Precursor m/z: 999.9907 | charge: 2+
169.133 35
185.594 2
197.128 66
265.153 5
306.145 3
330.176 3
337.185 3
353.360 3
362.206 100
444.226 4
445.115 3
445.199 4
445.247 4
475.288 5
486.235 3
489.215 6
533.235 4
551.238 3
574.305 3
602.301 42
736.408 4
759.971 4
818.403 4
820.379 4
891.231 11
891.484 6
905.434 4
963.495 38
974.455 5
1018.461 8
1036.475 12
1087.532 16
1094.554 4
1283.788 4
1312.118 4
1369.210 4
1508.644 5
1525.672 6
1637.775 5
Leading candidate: SAFASSPGLSMPPYMIPVF, 90%
Modified residues: none; Elemental formula: C94H139N19O25S2; Theoretical neutral mass: 1997.9631 Da; Precursor error: +1.9 ppm; Matched intensity: 77%; Protein match: Lipase_GDSL domain-containing protein (CELE_F13H8.11, Q95QL1); Protein positions: 397-415; Species: Caenorhabditis elegans; Observed mass: 1997.967 Da
Peak annotations:
y2+: 265.153
y3+: 362.206
y4+: 475.288
y8+: 963.495
y9+: 1094.554
b3+: 306.145
b6+: 551.238
b9+: 818.403
b10+: 905.434
b11+: 1036.475
b16+: 1637.775
b6-H2O+: 533.235
b11-H2O+: 1018.461
internal PV-CO: 169.133
internal PV: 197.128
internal PGLSM: 486.235
internal MPPY: 489.215
internal PPYMI: 602.301

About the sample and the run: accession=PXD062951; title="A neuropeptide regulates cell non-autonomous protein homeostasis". The sample under study is from Caenorhabditis elegans. The sample: material: whole worms (adult hermaphrodites); time: day 2 of adulthood; medium: liquid culture with E. coli OP50; extract: methanol/water/acetic acid peptide extract, delipidated, size-excluded, C18 desalted. Measurement was carried out with no protease digestion. Instrument of acquisition: Q Exactive.